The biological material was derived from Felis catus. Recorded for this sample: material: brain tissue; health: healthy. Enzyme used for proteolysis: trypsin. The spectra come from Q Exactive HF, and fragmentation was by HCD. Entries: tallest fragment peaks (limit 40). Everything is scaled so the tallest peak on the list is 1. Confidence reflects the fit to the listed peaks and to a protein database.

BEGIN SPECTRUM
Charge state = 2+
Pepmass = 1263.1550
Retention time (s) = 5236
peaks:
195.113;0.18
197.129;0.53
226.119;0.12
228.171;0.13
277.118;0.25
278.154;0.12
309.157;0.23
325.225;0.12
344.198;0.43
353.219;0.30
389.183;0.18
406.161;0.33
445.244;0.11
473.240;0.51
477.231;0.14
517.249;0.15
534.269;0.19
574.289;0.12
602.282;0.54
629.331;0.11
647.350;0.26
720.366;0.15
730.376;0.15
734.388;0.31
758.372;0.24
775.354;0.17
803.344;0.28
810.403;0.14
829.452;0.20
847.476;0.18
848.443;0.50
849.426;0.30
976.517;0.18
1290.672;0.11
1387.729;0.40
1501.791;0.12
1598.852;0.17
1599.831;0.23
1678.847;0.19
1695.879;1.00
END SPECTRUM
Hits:
#1 VKPVFEEPPNPTNVELSLQQMK as its M+1 isotope, probable, 90%
Calculated monoisotopic mass: 2523.3043 Da | Protein: Tropomodulin 2 (NANS, A0ABI7ZNR4) | Protein positions: 260-281 | Taxon: Felis catus | Neutral mass: 2524.295 Da (M+1 peak)
Annotation: internal-PP at 195.113 | internal-PV at 197.129 | b2 at 228.171 | internal-FE at 277.118 | y2 at 278.154 | internal-PPN at 309.157 | b3 at 325.225 | internal-PVF at 344.198 | y3-NH3 at 389.183 | internal-FEE at 406.161 | internal-PVFE at 473.240 | y4-NH3 at 517.249 | y4 at 534.269 | internal-PVFEE at 602.282 | y5 at 647.350 | y6 at 734.388 | b7 at 829.452 | y7 at 847.476 | y15²⁺ at 848.443 | y8 at 976.517 | y11 at 1290.672 | y12 at 1387.729 | y13 at 1501.791 | y14 at 1598.852 | y15-NH3 at 1678.847 | y15 at 1695.879